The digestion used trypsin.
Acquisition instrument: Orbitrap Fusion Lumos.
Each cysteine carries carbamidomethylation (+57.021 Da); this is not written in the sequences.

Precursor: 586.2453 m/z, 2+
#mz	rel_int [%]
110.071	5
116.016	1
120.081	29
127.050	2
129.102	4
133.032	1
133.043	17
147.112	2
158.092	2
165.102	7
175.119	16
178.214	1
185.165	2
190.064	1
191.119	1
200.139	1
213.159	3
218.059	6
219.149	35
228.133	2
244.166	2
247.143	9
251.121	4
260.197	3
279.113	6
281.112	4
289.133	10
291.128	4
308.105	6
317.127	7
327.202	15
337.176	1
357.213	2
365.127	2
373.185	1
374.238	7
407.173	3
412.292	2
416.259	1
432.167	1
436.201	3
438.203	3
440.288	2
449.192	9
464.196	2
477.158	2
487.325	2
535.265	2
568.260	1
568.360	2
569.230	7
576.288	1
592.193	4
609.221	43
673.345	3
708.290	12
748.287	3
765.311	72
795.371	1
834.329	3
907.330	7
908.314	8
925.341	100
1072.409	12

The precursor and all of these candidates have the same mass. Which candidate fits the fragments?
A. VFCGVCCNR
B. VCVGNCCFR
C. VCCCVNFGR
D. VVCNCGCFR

A, VFCGVCCNR.

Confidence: 0.99
Annotation:
ion	m/z
imm. F	120.08
imm. C(cam)	133.04
y1-NH3+	158.09
y1+	175.12
internal-CG-CO	190.06
internal-CG	218.06
a2+	219.15
b2+	247.14
internal-FC	308.11
internal-CGV	317.13
internal-FCG	365.13
b3+	407.17
y3-NH3+	432.17
a4+	436.20
y3+	449.19
b4+	464.20
internal-CGVC	477.16
y4-NH3+	592.19
y4+	609.22
y5+	708.29
y6-NH3+	748.29
y6+	765.31
y7-NH3+	908.31
y7+	925.34
y8+	1072.41